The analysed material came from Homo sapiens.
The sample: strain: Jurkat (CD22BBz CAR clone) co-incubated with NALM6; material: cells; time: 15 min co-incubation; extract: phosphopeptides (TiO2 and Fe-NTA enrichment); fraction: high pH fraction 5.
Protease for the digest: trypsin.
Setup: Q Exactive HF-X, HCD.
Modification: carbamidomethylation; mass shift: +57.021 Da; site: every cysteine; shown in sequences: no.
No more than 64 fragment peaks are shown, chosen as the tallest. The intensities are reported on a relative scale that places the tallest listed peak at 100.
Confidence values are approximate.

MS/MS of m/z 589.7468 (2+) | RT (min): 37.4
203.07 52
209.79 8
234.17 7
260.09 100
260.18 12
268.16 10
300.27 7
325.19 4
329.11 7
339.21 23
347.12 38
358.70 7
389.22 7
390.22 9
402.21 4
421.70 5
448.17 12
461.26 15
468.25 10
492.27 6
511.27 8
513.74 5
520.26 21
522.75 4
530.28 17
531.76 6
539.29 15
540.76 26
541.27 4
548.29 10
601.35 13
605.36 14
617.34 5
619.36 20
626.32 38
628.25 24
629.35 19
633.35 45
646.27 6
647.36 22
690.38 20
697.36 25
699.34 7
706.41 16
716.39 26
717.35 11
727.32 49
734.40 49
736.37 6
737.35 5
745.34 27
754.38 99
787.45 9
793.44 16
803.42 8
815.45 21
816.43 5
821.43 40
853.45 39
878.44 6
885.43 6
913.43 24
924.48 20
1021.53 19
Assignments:
  260.18 b2
  389.22 b3
  520.26 b4
  633.35 b5
  734.40 b6
  821.43 b7
  878.44 b8
  203.07 y2-H3PO4
  260.09 y3-H3PO4
  347.12 y4-H3PO4
  448.17 y5-H3PO4
  716.39 b6-H2O
  358.70 b6-H2O++
  803.42 b7-H2O
  402.21 b7-H2O++
  605.36 a5
  793.44 a7
  540.76 precursor-H3PO4++
Proposed peptide: R(+6.02)PEMLTSGS(+79.97)D
Confidence in the match: very strong, 99%
Not ruled out: none
PTMs: a heavy SILAC label on R1 and phosphorylation on S9; Theoretical neutral mass: 1177.4782 Da; Precursor mass error: +0.7 ppm; Cleavages seen: 7 of 9; Protein match: Isoform 2 of POZ-, AT hook-, and zinc finger-containing protein 1 (PATZ1, Q9HBE1-2); Location: 528-537